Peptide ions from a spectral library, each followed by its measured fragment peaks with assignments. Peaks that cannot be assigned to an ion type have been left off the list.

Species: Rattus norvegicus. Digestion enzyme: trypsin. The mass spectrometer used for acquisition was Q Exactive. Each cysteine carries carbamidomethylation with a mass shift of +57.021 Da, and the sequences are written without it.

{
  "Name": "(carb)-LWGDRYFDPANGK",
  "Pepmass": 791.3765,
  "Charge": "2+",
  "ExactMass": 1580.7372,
  "peaks": [[120.081,12,"imm. F"],[129.102,23,"a1"],[130.086,8,"y1-NH3"],[136.076,16,"imm. Y"],[147.113,13,"y1"],[157.097,6,"b1"],[159.091,26,"imm. W"],[169.097,5,"PA internal"],[186.123,6,"y2-H2O"],[204.134,26,"y2"],[283.139,13,"PAN internal"],[301.151,13,"y6++"],[318.177,26,"y3"],[372.189,3,"y4-NH3"],[389.214,4,"y4"],[469.243,15,"y5-NH3"],[486.267,81,"y5"],[582.265,5,"DRYF internal"],[601.297,3,"y6"],[981.450,5,"b7"],[1079.455,30,"b8-NH3"],[1096.487,100,"b8"],[1222.545,6,"y11-NH3"],[1247.539,3,"b10-NH3"],[1264.583,12,"b10"],[1361.596,5,"b11-NH3"],[1378.612,8,"b11"]]
}
Confidence: highly likely